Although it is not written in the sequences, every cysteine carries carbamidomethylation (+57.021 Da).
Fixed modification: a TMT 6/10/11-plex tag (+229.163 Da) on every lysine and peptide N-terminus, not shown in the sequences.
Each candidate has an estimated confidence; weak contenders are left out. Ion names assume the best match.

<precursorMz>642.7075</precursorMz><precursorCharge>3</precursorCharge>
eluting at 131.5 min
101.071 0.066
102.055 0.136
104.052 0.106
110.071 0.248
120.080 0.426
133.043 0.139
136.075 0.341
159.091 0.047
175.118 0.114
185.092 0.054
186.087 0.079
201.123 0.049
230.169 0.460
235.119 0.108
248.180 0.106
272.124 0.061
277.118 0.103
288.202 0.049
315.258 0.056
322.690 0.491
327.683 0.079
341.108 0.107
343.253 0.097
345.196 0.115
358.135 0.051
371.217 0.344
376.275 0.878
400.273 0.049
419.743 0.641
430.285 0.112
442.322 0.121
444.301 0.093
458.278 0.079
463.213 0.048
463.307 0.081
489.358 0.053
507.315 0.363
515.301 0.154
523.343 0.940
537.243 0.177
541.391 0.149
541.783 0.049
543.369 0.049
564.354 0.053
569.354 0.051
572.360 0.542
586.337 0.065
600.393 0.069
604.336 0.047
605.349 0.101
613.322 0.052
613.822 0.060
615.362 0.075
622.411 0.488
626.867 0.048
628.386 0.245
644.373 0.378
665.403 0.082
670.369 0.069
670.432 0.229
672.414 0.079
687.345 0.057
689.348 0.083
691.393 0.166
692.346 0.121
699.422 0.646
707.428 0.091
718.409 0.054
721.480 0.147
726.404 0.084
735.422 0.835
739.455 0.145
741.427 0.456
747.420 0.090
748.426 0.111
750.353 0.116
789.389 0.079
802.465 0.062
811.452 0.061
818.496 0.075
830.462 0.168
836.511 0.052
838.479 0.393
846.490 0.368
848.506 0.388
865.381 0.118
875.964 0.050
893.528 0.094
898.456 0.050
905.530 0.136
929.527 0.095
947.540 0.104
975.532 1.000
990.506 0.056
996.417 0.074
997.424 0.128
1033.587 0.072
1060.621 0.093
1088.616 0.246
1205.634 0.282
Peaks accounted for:
- y1, 376.275
- y2, 523.343
- y3, 622.411
- y4, 721.480
- y5, 836.511
- y6, 893.528
- b2, 444.301
- b3, 572.360
- b4, 735.422
- b5, 848.506
- b6, 905.530
- b7, 1033.587
- b9, 1205.634
- y5-H2O, 818.496
- a4, 707.428
- internal-GDV, 272.124
- internal-GQGD, 358.135
- Imm-Q, 101.071
- Imm-F, 120.080
- Imm-Y, 136.075
- intact tag, 230.169
Best match: TLQYLGQGDVVFK (prob. 0.99)
Elemental formula: C84[13C]8H146N18[15N]2O24
Monoisotopic mass: 1925.1028 Da
Precursor mass error: -1.1 ppm
Intensity explained: 36%
Bonds covered: 11 of 12
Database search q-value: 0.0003
Protein match: Small ribosomal subunit protein mS25 (MRPS25, A0ABI7WR01)
Position in protein: 12-24
Precursor neutral mass: 1925.101 Da
Residues whose order the peaks leave open: T1-L2
Probable second peptide in the scan: DLGLAFEIPPHMK [z=3] - b2 458.278, y2 507.315, b3 515.301, b4 628.386, y3 644.373, b5 699.422, y4 741.427, y5 838.479, b6 846.490, b7 975.532, b8 1088.616

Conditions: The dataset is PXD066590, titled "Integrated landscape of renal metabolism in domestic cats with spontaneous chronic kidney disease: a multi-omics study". This sample is of Felis catus origin. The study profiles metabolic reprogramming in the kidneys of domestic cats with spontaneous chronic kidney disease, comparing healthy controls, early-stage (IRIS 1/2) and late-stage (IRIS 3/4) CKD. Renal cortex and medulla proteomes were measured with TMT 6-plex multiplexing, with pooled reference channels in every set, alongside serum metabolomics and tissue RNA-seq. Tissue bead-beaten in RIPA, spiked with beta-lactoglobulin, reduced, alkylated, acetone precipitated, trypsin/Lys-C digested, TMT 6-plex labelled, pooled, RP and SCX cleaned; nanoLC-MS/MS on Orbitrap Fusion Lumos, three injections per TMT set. Experimental condition: material: kidney cortex. The protein sample was treated with trypsin for digestion. Measurements were performed with Orbitrap Fusion Lumos as the instrument.